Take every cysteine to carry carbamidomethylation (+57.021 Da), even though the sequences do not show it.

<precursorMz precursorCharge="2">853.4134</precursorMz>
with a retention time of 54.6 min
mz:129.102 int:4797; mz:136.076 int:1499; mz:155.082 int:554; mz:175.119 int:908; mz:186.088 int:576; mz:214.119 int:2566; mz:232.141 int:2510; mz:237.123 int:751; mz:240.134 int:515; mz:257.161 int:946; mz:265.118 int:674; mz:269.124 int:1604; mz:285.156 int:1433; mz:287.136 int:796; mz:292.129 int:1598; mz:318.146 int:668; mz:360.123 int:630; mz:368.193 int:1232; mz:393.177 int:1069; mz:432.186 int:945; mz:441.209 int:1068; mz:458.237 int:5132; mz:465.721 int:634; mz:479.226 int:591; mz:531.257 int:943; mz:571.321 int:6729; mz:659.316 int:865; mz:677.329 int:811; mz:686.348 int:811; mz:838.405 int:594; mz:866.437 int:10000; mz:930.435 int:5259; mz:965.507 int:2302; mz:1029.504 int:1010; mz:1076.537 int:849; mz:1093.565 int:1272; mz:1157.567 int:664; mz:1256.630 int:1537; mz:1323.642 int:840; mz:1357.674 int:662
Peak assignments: 175.12 -> y1+ +R | 232.14 -> y2+ +G | 458.24 -> y4+ +PE | 571.32 -> y5+ +I | 686.35 -> y6+ +D | 930.44 -> y8+ +PM(+15.99) | 465.72 -> y8++ | 1029.50 -> y9+ +V | 1157.57 -> y10+ +Q | 214.12 -> b3+ +VGG | 285.16 -> b4+ +A | 677.33 -> b7+ +TYQ | 441.21 -> y4-NH3+ | 866.44 -> y8-CH4SO+ | 965.51 -> y9-CH4SO+ | 1093.57 -> y10-CH4SO+ | 1256.63 -> y11-CH4SO+ | 1357.67 -> y12-CH4SO+ | 368.19 -> b5-H2O+ | 531.26 -> b6-H2O+ | 659.32 -> b7-H2O+ | 129.10 -> a2+ | 257.16 -> a4+ | 186.09 -> internal GGA | 237.12 -> internal TY-CO | 265.12 -> internal TY | 287.14 -> internal GGAT | 292.13 -> internal YQ | 360.12 -> internal PM(+15.99)D | 393.18 -> internal TYQ | 136.08 -> imm. Y
Peptide: VGGATYQVPM(+15.99)DIPEGR
Estimated confidence: very strong
Modified residues: oxidation on M10 | Elemental formula: C73H116N20O25S | Mass error: -1.1 ppm | Matched intensity: 90% | Bond coverage: 10 of 15 | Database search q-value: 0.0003 | Measured neutral mass: 1704.812 Da | Order taken from the database: V1-G3, T5-Y6, P9-M10, P13-E14

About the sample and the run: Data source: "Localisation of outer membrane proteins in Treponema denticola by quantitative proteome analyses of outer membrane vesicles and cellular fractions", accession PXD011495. Source organism: Treponema denticola ATCC 35405. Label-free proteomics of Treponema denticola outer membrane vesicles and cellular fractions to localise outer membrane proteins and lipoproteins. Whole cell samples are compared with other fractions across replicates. Experimental condition: strain: ATCC 35405. Digested with trypsin. Run on Q Exactive, fragmented with HCD.